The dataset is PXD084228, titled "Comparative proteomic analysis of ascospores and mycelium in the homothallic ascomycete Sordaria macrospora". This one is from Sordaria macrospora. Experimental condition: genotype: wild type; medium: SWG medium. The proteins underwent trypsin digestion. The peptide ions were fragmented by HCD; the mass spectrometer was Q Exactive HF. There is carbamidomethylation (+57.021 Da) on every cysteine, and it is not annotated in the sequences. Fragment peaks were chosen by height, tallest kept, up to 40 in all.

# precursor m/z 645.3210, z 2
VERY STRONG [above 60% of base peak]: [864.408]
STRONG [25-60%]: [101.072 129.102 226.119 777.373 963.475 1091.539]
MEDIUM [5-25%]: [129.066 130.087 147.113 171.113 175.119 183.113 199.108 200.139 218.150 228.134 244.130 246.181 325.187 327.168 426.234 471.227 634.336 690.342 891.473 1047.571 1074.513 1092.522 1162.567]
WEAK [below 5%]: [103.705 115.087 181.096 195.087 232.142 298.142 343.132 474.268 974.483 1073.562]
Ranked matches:
1) TPQVSSSEEIGR (very high, 99%)
Calculated monoisotopic mass: 1288.6259 Da
Precursor error: +1.2 ppm
Bond coverage: 8 of 11
From protein: Folic acid synthesis protein FOL1 (SMACR_01662, A0A8S9A6Y9)
Taxon: Sordaria macrospora
Neutral mass: 1288.627 Da
Residues whose order the peaks leave open: T1-P2, S7-E8, E9-I10
Peak annotations: 864.408 -> y8 | 963.475 -> y9 | 226.119 -> internal PQ | 101.072 -> immonium Q | 1091.539 -> y10 | 777.373 -> y7 | 171.113 -> a2 | 175.119 -> y1 | 690.342 -> y6 | 199.108 -> b2 | 1074.513 -> y10-NH3 | 426.234 -> b4 | 325.187 -> internal PQV | 327.168 -> b3 | 200.139 -> internal QV-CO | 228.134 -> internal QV | 181.096 -> b2-H2O | 232.142 -> y2 | 474.268 -> y4